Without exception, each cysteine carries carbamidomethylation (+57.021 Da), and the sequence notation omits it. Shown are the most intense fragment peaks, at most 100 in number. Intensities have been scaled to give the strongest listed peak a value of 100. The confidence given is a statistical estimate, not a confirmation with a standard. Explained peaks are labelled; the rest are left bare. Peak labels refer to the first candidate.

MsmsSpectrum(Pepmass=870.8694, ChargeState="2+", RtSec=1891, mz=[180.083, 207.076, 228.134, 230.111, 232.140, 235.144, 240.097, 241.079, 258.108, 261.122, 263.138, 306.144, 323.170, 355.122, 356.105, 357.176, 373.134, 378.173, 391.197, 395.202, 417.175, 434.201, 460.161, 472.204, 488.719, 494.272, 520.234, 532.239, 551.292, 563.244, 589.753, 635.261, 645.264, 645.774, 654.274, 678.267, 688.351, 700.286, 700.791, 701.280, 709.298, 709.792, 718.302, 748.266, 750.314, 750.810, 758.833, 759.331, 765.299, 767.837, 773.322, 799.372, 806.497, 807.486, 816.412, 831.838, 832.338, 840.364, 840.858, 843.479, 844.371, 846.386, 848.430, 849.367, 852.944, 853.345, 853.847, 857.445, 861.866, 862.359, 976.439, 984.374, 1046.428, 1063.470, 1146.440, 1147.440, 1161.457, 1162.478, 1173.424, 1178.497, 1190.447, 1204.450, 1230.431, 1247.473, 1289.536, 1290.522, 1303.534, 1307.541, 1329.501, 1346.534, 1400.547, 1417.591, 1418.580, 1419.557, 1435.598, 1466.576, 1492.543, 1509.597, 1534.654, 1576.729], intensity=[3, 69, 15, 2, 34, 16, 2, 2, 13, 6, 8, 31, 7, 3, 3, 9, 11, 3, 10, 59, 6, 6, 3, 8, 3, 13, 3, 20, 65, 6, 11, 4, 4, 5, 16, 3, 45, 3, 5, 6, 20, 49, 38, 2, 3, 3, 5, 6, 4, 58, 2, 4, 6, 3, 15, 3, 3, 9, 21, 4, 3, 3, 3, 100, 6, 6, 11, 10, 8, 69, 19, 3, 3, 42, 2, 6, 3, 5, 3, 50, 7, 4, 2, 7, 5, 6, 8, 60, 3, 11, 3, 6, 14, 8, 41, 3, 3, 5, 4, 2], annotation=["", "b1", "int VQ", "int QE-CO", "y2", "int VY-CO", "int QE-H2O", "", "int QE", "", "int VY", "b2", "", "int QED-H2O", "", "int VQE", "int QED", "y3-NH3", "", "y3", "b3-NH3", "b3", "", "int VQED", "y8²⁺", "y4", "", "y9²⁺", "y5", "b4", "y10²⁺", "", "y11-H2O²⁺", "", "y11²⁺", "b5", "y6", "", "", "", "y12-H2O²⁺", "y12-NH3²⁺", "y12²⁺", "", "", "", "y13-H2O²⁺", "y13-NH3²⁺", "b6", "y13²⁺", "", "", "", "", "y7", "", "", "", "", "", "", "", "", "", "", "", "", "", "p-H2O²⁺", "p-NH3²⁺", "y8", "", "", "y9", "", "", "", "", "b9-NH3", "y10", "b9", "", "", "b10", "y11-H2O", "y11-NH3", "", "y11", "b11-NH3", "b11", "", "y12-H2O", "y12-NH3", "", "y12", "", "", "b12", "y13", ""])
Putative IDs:
1. [Carbamyl]-YVQEDSCQHGVYGR (confidence 99%)
Mods: carbamylation on the N-terminus | Formula: C72H105N23O26S | Bonds covered: 12 of 13 | Source protein: Myotubularin-related protein 12 (MTMR12, Q9C0I1) | Protein positions: 61-74 | Neutral mass: 1739.724 Da | Residues whose order the peaks leave open: G13-R14

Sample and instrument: Source organism: Homo sapiens. Digestion protease: trypsin. Fragmentation = HCD.